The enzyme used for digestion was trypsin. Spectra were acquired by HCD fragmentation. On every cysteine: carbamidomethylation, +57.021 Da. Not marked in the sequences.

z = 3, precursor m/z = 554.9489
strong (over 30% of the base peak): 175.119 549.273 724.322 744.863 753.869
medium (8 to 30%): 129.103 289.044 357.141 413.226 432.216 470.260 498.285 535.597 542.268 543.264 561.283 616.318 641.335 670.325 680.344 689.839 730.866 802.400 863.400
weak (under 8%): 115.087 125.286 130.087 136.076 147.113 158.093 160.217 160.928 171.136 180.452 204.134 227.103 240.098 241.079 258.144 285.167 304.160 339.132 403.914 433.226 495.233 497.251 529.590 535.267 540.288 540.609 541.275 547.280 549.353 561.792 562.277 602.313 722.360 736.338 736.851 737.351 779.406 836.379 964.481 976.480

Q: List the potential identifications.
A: RQQEQLRYEQER (near certain, 99%)

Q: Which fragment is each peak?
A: {"y1": 175.119, "y2": 304.160, "y3": 432.216, "y5": 724.322, "y8^2": 561.283, "y10^2": 689.839, "y11^2": 753.869, "b2": 285.167, "b3": 413.226, "b4": 542.268, "b5": 670.325, "b7^2": 470.260, "b9^2": 616.318, "b10^2": 680.344, "b11^2": 744.863, "y1-NH3": 158.093, "y6-NH3": 863.400, "y7-NH3": 976.480, "precursor-NH3^3": 549.273, "Imm-Y": 136.076}

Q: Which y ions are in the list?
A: y1, y2, y3, y5, y8, y10 and y11.

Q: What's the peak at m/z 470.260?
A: The m/z 470.260 peak is b7^2, meaning the first 7 residues (RQQEQLR), charge 2+.

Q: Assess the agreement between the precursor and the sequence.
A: m/z calculated: 554.9484. Resulting error: +0.9 ppm.